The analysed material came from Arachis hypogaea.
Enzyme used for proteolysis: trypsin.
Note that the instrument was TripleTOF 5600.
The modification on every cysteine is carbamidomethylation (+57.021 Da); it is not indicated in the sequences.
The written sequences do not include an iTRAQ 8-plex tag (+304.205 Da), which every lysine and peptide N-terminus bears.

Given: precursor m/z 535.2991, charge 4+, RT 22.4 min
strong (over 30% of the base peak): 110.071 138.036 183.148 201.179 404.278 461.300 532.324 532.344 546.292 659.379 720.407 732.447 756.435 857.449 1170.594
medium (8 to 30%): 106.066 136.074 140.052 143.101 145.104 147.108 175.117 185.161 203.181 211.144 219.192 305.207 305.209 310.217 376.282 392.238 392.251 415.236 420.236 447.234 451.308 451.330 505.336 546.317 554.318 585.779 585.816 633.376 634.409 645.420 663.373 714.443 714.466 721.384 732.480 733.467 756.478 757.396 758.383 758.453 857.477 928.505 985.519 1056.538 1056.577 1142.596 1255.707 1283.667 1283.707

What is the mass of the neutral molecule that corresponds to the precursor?
2137.167 Da, calculated as (m/z − 1.00728) × 4.

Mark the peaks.
175.12  y1 +R
447.23  y4 +ASN
546.29  y5 +V
659.38  y6 +L
756.44  y7 +P
404.28  b1 +V
663.37  b3 +MQ
720.41  b4 +G
857.45  b5 +H
928.51  b6 +A
985.52  b7 +G
1056.54  b8 +A
1170.59  b9 +N
1283.67  b10 +L
420.24  b5-H2O²⁺
376.28  a1
1142.60  a9
183.15  internal PL-CO
211.14  internal PL
110.07  immonium H
305.21  cleaved tag

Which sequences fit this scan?
VMQGHAGANLVPLVASNR
Confidence: near certain, 98%

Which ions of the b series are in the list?
b1, b3, b4, b5, b6, b7, b8, b9 and b10.

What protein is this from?
N-carbamoylputrescine amidase (Ahy_B02g060947, A0A445AJN7), residues 232 to 249; the same sequence is also encoded elsewhere (other genes: 1).

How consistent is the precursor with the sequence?
The calculated m/z equals 535.3006; accordingly, the error equals -2.8 ppm.

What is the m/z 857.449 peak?
The m/z 857.449 peak is b5, meaning the first 5 residues (VMQGH), charge 1+.